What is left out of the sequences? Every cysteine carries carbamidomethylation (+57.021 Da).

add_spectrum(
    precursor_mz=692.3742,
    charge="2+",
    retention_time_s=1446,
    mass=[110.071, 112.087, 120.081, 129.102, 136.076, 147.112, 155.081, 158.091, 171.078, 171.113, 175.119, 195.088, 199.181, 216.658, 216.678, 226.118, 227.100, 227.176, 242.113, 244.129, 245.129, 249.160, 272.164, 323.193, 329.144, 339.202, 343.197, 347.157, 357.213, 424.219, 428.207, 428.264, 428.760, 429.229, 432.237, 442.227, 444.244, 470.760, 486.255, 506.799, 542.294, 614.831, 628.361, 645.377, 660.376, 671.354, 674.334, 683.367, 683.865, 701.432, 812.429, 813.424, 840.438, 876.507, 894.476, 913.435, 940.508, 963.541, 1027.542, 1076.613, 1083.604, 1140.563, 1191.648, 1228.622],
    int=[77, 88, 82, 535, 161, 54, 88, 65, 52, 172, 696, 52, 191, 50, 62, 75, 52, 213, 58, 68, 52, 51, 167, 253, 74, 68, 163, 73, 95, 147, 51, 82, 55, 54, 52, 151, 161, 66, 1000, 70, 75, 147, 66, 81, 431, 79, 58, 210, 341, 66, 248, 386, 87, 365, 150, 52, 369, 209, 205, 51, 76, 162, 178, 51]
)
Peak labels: {"y1": 175.119, "y8": 940.508, "y8^2": 470.760, "y9": 1027.542, "b2": 244.129, "b3": 357.213, "b4": 444.244, "y1-17": 158.091, "y8-64": 876.507, "y9-64": 963.541, "y11-64": 1191.648, "b2-18": 226.118, "b2-17": 227.100, "b3-18": 339.202, "prec-64^2": 660.376, "prec-18^2": 683.367, "prec-17^2": 683.865, "imm H": 110.071, "imm R-17": 112.087}
Candidate: KDISPSLM[Oxidation]AHLR (prob. 90%)
PTMs: oxidation on M8
Theoretical neutral mass: 1382.7340 Da
Source protein: UPF0182 protein FRAAL6027 (FRAAL6027, Q0RD23)
Residues the ladder does not order: K1-D2, P5-L11

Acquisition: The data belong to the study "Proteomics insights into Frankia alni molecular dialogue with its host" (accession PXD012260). The sample material stems from Frankia alni ACN14a. Recorded for this sample: strain: ACN14a. The peptides result from digestion with trypsin. Analysis was carried out on Q Exactive.